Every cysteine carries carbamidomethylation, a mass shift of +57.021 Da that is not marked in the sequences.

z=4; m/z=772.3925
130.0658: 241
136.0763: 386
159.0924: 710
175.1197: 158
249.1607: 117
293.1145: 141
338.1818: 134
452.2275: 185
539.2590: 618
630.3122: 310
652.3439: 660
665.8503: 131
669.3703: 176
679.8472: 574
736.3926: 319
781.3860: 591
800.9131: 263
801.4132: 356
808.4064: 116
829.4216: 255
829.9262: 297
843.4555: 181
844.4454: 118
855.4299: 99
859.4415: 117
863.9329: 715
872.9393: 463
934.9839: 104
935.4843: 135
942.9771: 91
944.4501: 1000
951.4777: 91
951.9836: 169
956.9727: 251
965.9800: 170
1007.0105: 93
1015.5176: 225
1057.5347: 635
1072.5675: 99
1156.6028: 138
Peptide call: FRFN[+0.9840]EIHSLNVLEGSWVLYELSNYR 0.75 / FRFNEIHSLN[+0.9840]VLEGSWVLYELSNYR 0.10
The fragments leave the site open.
Source protein: Gamma-crystallin D (CRYGD, P07320)
Residues: 116-140
Observed mass: 3085.541 Da
Interpreted peaks (best match): {"Y immonium": 136.08, "W immonium": 159.09, "y1": 175.12, "internal YE": 293.11, "y2": 338.18, "y3": 452.23, "y4": 539.26, "b10++": 630.31, "y5": 652.34, "b11++": 679.85, "b12++": 736.39, "y6": 781.39, "b13++": 800.91, "b13++ iso1": 801.41, "b6": 808.41, "b14++": 829.42, "b14++ iso1": 829.93, "b15-H2O++": 863.93, "b15++": 872.94, "y7": 944.45, "b16-H2O++": 956.97, "b16++": 965.98, "b17++": 1015.52, "y8": 1057.53, "y9": 1156.60}

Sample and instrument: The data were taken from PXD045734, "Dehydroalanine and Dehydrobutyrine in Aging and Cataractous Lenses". Sample organism: Homo sapiens. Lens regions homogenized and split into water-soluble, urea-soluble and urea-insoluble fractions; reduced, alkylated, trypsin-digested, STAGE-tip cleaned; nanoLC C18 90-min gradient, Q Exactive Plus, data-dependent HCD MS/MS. The sample: material: lens fiber cells; extract: urea-insoluble fraction; lens region: outer nucleus. The proteins were cleaved with trypsin. Fragmented by HCD.